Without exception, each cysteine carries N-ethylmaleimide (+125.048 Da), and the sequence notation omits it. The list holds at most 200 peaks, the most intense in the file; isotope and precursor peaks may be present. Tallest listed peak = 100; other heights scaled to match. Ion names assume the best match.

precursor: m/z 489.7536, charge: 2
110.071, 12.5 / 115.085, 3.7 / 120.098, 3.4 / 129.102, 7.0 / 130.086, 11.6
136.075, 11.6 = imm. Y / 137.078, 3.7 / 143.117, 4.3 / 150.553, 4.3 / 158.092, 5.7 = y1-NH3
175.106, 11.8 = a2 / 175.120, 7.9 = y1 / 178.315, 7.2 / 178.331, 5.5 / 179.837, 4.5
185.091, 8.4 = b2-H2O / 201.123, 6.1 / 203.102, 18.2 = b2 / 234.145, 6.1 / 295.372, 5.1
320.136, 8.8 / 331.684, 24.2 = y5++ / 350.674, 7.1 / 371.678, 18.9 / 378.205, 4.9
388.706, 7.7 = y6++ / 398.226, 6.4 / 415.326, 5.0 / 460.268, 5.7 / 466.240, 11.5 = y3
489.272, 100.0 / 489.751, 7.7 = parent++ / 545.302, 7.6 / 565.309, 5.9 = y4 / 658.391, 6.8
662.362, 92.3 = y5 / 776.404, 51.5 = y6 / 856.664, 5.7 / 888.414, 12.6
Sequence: TTNPVYQR
Conf.: confident
Molecular formula: C42H67N13O14
Error: -0.4 ppm
Bond coverage: 5 of 7
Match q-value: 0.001
Specificity: one end was not made by the enzyme
Order not shown by the fragments: Y6-Q7

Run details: Species in the dataset: Yarrowia lipolytica and Rhodotorula toruloides. Sample details: strain: IFO0880; material: cells; method: label-free data-dependent acquisition, Orbitrap Fusion Lumos. Protein digestion was performed with trypsin. Precursors were fragmented using HCD.